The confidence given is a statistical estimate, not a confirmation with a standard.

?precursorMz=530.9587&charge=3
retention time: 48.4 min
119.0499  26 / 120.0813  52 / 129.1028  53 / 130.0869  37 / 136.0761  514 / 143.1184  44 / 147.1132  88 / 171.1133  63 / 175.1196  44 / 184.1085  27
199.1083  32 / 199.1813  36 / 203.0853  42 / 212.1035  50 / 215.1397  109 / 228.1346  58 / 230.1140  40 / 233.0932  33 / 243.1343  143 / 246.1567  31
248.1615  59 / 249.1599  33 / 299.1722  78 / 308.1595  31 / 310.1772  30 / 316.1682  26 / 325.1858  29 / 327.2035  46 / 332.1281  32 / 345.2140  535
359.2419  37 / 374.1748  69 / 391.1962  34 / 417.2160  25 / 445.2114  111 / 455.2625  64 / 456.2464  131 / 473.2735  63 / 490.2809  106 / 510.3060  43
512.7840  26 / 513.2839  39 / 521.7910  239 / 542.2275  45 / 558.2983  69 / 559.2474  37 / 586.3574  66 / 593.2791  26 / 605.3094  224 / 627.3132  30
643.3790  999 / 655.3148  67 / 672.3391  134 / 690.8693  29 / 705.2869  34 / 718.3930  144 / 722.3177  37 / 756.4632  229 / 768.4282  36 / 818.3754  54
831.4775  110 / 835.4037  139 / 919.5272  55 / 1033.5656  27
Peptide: LEMALNYLGIQPTK
Confidence: 0.99
Competing matches: n/a
Modifications: none
Elemental formula: C72H119N17O21S
Precursor error: +3.5 ppm
Bond coverage: 12 of 13
Protein's organism: Homo sapiens
Order not fixed by the main ion series: L1-E2
Assigned peaks:
129.1028 → y1-18
130.0869 → y1-17
136.0761 → immonium Y
143.1184 → int(LG-28)
147.1132 → y1
171.1133 → int(LG)
199.1083 → int(PT)
203.0853 → int(MA)
215.1397 → a2
228.1346 → y4-18^2
243.1343 → b2
248.1615 → y2
299.1722 → int(ALN)
316.1682 → int(MAL)
327.2035 → y3-18
332.1281 → int(EMA)
345.2140 → y3
374.1748 → b3
391.1962 → int(LNY)
417.2160 → a4
445.2114 → b4
455.2625 → y4-18
456.2464 → y4-17
473.2735 → y4
558.2983 → b5
586.3574 → y5
643.3790 → y6
655.3148 → b6-17
672.3391 → b6
756.4632 → y7
818.3754 → b7-17
835.4037 → b7
919.5272 → y8
1033.5656 → y9

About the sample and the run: Species sampled: Homo sapiens. The peptides result from digestion with trypsin. Fragmentation was done with HCD.